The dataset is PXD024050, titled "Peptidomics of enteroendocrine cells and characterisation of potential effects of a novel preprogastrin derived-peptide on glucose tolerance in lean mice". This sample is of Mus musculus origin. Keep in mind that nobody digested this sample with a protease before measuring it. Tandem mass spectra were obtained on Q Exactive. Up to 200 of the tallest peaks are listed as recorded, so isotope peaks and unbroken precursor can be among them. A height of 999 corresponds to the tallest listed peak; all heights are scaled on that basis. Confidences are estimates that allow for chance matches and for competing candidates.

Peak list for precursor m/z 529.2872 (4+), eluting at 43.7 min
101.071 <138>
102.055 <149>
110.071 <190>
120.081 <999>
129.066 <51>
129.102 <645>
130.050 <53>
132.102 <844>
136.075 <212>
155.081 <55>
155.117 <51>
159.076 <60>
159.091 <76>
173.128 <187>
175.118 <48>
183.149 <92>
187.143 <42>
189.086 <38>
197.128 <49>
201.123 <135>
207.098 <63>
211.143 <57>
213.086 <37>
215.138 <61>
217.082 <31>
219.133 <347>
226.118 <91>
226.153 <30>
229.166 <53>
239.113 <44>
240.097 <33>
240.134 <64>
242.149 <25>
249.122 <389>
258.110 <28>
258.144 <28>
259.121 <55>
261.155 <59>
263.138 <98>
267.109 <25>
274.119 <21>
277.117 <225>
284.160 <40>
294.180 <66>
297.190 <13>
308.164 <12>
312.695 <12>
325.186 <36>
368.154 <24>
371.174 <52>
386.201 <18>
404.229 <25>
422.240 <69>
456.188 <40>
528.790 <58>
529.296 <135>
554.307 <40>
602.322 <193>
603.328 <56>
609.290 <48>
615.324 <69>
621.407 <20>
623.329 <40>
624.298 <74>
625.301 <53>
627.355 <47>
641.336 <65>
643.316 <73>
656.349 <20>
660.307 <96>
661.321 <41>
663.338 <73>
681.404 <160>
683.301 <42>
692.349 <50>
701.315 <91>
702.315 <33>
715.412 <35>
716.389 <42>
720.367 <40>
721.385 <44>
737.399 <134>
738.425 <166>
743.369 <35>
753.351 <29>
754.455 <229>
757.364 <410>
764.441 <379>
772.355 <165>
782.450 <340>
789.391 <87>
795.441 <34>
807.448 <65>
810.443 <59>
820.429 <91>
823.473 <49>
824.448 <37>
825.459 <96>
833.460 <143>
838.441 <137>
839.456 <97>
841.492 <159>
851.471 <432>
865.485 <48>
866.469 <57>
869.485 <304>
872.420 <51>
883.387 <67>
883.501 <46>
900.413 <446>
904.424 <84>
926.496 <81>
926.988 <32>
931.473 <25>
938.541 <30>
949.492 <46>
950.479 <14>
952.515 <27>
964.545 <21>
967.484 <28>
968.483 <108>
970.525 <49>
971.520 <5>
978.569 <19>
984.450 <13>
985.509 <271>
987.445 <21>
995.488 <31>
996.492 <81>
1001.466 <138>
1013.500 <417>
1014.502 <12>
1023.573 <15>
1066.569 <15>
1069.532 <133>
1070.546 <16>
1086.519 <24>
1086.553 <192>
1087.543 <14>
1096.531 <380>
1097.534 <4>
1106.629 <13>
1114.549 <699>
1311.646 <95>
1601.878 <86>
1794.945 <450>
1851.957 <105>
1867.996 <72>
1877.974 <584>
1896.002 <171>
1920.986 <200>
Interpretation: FEKTHEQLTPLVRSAGTSL
Estimated confidence: confident, 99%
Calculated monoisotopic mass: 2113.1168 Da; Precursor mass error: +1.4 ppm; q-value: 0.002; From protein: Apolipoprotein A-II (Apoa2, P09813); Position in protein: 65-83; Taxon: Mus musculus
Peak identities: Q immonium at 101.071; E immonium at 102.055; H immonium at 110.071; F immonium at 120.081; internal-AG at 129.066; y1 at 132.102; internal-SA at 159.076; internal-PL-CO at 183.149; internal-LT-CO at 187.143; internal-TS at 189.086; internal-LT-H2O at 197.128; y2-H2O at 201.123; internal-PL at 211.143; internal-LT at 215.138; y2 at 219.133; internal-TH at 239.113; internal-EQ-H2O at 240.097; internal-EK-H2O at 240.134; internal-QL at 242.149; a2 at 249.122; internal-EQ at 258.110; internal-EK at 258.144; internal-HE at 267.109; b2 at 277.117; internal-THE at 368.154; a5 at 615.324; b5 at 643.316; y18+++ at 656.349; b6 at 772.355; a7 at 872.420; b7-NH3 at 883.387; b7 at 900.413; a8 at 985.509; b8-H2O at 995.488; b8 at 1013.500; b8 M+1 at 1014.502; a9 at 1086.553; b9-H2O at 1096.531; b9-H2O M+1 at 1097.534; b9 at 1114.549; b16 at 1794.945; a17 at 1867.996; b17-H2O at 1877.974; b17 at 1896.002